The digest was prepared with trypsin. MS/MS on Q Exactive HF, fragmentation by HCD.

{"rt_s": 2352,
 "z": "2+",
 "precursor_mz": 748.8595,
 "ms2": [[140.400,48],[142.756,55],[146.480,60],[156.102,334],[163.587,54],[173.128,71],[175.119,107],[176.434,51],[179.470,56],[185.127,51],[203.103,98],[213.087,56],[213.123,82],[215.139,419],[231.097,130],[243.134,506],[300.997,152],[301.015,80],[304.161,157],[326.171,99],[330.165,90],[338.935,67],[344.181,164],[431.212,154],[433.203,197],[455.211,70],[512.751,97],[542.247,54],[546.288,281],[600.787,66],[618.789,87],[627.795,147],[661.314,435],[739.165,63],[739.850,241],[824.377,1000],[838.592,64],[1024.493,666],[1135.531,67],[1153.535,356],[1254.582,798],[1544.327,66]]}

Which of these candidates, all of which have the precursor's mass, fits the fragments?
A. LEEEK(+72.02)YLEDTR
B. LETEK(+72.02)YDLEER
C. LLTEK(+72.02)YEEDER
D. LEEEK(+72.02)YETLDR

(B)
b and y ions matched in the spectrum: 4 for A, 13 for B, 2 for C and 4 for D.

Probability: 90%
Ions assigned: 175.119: y1, 304.161: y2, 433.203: y3, 546.288: y4, 661.314: y5, 824.377: y6, 1024.493: y7, 512.751: y7++, 1153.535: y8, 1254.582: y9, 627.795: y9++, 243.134: b2, 344.181: b3, 1135.531: y8-H2O, 618.789: y9-H2O++, 326.171: b3-H2O, 455.211: b4-H2O, 215.139: a2, 739.850: precursor-H2O++, 203.103: internal-ET-CO, 213.087: internal-ET-H2O, 231.097: internal-ET, 330.165: internal-EK(+72.02), 431.212: internal-TEK(+72.02)